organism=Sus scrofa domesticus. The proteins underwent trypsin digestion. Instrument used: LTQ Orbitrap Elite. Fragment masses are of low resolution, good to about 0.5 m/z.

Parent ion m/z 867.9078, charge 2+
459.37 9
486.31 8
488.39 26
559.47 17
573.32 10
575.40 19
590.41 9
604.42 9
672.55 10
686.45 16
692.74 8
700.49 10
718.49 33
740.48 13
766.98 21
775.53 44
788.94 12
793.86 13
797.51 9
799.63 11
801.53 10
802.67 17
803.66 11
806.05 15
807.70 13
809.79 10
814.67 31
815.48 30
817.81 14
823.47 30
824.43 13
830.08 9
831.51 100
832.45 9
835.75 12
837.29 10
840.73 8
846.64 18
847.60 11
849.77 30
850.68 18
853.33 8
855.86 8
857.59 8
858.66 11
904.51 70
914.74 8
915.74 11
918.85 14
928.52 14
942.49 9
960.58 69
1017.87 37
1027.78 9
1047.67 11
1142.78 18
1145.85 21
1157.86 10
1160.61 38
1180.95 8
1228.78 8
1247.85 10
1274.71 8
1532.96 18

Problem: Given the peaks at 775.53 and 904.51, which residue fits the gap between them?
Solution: That is a gap of 128.98, so it matches glutamate (E) (residue mass 129.04).

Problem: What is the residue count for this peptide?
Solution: Residues: 15.

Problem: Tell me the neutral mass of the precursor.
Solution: By the relation M = (m/z − 1.00728) × 2, M is 1733.801 Da.

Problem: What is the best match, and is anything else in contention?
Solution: {"TDLEMQIESLNEELA": "99%"}

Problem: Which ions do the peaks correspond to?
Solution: 575.40 -> y5 | 775.53 -> y7 | 904.51 -> y8 | 1017.87 -> y9 | 1145.85 -> y10 | 459.37 -> b4 | 590.41 -> b5 | 718.49 -> b6 | 831.51 -> b7 | 960.58 -> b8 | 1047.67 -> b9 | 1160.61 -> b10 | 1274.71 -> b11 | 700.49 -> b6-H2O | 942.49 -> b8-H2O | 832.45 -> b7 13C

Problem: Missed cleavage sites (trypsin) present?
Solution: No.